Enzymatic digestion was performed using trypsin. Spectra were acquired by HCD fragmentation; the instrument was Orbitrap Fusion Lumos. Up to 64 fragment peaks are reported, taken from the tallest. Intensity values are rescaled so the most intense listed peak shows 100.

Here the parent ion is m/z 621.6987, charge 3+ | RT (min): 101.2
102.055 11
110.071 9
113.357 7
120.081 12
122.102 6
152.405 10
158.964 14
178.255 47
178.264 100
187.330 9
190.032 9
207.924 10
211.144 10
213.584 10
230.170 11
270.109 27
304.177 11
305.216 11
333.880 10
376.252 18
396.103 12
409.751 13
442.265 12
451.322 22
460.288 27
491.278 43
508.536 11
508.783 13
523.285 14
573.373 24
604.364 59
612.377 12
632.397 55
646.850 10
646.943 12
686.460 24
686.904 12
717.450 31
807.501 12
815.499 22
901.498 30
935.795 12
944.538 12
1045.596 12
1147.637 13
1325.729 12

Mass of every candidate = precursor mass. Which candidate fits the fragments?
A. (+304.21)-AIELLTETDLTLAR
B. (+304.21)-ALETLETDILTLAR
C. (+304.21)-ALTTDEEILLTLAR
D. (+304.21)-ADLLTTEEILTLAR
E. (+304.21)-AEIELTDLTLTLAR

(+304.21)-ADLLTTEEILTLAR, listed as D. Matches among the b and y ions: 3 for A, 4 for B, 4 for C, 11 for D and 3 for E.

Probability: 99%
Labelled peaks: 604.364 = b(3); 491.278 = b(2); 717.450 = b(4); 460.288 = y(4); 573.373 = y(5); 686.460 = y(6); 815.499 = y(7); 376.252 = b(1); 1045.596 = y(9); 686.904 = y(12)++; 944.538 = y(8); 102.055 = imm. E; 305.216 = intact tag